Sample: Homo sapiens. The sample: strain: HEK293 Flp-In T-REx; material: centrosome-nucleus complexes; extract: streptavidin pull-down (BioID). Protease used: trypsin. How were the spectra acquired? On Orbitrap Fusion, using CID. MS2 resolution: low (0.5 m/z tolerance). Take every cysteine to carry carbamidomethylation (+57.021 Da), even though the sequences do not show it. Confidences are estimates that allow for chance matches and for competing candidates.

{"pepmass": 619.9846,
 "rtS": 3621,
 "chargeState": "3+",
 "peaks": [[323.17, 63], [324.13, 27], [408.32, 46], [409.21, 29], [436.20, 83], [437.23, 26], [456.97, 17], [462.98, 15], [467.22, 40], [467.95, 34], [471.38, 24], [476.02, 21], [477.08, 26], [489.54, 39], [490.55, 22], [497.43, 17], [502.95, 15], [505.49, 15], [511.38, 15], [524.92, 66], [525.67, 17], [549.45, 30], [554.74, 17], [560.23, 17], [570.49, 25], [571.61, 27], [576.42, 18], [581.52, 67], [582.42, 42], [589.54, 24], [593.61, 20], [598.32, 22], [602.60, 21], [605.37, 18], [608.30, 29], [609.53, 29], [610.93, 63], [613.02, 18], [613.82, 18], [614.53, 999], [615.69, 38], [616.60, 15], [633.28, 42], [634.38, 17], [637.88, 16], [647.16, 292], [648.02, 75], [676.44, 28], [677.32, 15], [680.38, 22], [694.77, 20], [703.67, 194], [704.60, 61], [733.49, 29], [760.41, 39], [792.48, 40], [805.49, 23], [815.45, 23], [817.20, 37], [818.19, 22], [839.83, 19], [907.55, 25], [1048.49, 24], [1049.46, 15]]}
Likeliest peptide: QPNLLMIDKEAEQSNK
Confidence: confident
PTMs: none
Chemical formula: C78H132N22O28S
Theoretical neutral mass: 1856.9302 Da
Bond coverage: 7 of 15
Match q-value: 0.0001
Source protein: Zinc finger protein 318 (ZNF318, Q5VUA4)
Position in protein: 1825-1840
Order not fixed by the main ion series: Q1-L4, A11-K16
Assignments:
  323.17 b3-NH3
  436.20 b4-NH3
  437.23 b4-NH3 M+1
  467.22 y8^2
  524.92 y9^2
  581.52 y10^2
  647.16 y11^2
  676.44 y6
  677.32 y6 M+1
  680.38 b6-NH3
  703.67 y12^2
  792.48 b7-H2O
  805.49 y7
  1048.49 y9
  1049.46 y9 M+1